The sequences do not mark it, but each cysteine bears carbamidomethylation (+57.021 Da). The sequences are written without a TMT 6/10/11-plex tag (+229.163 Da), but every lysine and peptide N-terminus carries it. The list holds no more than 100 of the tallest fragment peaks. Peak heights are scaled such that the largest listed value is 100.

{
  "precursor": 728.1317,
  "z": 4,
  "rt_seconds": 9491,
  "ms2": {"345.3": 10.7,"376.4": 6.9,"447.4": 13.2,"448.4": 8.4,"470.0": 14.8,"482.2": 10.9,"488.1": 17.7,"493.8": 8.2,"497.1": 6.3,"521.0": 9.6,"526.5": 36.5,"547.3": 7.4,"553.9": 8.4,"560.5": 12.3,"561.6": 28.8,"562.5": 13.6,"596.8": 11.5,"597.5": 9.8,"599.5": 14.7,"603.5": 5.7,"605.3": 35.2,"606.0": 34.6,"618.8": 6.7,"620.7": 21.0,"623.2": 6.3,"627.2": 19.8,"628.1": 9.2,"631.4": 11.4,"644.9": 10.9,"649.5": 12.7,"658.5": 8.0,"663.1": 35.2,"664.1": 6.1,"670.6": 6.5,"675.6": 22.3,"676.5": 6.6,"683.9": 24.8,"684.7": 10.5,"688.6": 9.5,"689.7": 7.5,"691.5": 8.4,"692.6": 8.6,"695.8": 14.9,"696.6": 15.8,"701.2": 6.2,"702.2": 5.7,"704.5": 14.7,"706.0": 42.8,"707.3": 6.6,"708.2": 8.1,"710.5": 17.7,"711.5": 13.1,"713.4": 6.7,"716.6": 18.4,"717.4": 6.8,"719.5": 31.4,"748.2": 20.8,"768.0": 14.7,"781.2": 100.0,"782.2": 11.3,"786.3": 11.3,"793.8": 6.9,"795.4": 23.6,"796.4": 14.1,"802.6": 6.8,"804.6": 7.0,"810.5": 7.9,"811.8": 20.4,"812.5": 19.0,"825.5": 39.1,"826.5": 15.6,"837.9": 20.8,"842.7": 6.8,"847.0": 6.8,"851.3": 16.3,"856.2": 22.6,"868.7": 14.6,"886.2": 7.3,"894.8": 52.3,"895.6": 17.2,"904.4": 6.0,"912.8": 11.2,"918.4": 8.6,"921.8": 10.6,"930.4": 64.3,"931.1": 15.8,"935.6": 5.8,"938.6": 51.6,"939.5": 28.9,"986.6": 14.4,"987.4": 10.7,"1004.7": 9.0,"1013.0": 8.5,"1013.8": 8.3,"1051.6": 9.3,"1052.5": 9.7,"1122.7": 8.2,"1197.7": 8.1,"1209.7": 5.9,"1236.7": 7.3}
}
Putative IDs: {"N[Deamidated]TTYDLIANIVHDGKPSEGSYR": 0.98}
Modified residues: deamidation on N1; Elemental formula: C122[13C]8H203N31[15N]2O42; Calculated mass: 2908.4972 Da; Mass error: +0.2 ppm; Intensity explained: 43%; Bond coverage: 13 of 21; Protein's organism: Homo sapiens; Residues whose order the peaks leave open: V11-H12, G14-K15, P16-E18, G19-R22
Peaks accounted for: {"781.2": "y12 2+", "930.4": "y15 2+", "894.8": "y14 2+", "938.6": "b6", "706.0": "b15 3+", "825.5": "b5", "526.5": "b7 2+", "605.3": "y9 2+", "663.1": "y10 2+", "939.5": "b6 isotope", "795.4": "y7", "837.9": "y13 2+", "710.5": "b4", "851.3": "b13 2+", "826.5": "b5 isotope", "986.6": "y16 2+", "796.4": "y7 isotope", "482.2": "y4", "345.3": "b1", "1051.6": "b7", "1122.7": "b8", "547.3": "b3", "1236.7": "b9", "793.8": "b12 2+", "1209.7": "y9"}

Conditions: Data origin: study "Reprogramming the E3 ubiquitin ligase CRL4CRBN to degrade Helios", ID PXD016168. The sample is from Homo sapiens. Sample details: run type: fraction series; strain: Jurkat; material: cells; health: T-cell acute lymphoblastic leukemia cell line; time: 4 hours; tmt channels: vehicle (DMSO) x3, ALV1 1 µM, ALV2 1 µM; fraction: 11. The protein sample was treated with trypsin for digestion. Fragmentation by CID; spectra measured on Orbitrap Fusion Lumos. Fragment masses are of low resolution, good to about 0.5 m/z.